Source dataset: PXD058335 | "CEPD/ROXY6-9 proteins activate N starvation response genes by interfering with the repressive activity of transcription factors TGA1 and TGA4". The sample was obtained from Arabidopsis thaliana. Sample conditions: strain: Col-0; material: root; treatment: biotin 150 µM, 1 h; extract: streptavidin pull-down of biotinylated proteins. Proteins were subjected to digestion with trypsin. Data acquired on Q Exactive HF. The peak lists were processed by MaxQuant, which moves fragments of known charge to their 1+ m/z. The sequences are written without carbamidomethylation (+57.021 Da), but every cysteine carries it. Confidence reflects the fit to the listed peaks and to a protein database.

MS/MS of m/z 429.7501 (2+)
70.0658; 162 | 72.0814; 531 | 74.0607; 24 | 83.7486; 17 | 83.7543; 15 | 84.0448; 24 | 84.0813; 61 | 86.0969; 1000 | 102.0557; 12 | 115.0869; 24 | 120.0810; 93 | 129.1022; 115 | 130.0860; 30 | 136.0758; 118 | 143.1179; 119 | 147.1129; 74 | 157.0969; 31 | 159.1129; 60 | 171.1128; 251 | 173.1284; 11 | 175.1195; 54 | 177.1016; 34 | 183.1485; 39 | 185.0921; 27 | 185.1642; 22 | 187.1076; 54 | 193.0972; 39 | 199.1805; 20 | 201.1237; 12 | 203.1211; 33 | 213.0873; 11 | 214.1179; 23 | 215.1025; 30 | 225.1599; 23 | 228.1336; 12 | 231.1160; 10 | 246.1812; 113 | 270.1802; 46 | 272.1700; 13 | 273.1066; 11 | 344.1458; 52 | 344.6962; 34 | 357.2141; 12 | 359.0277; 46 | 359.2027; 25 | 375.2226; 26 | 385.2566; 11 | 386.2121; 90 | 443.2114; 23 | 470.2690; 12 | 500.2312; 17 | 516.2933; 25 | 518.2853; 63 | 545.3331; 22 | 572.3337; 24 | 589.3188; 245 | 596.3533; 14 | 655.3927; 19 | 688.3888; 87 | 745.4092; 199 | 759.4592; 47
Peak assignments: y1 = 147.1129 | y4 = 518.2853 | y6 = 688.3888 | y6++ = 344.6962 | y7 = 745.4092 | b2 = 171.1128 | b3 = 228.1336 | b5 = 470.2690 | y1-H2O = 129.1022 | y1-NH3 = 130.0860 | a2 = 143.1179 | imm E-H2O = 84.0448 | imm K-NH3 = 84.0813 | imm L/I = 86.0969 | imm E = 102.0557
Sequences that fit: {"IGGIEEIK": "85%"}
Formula: C38H67N9O13
Monoisotopic mass: 857.4858 Da
Share of listed intensity explained: 47%
Bond coverage: 6 of 7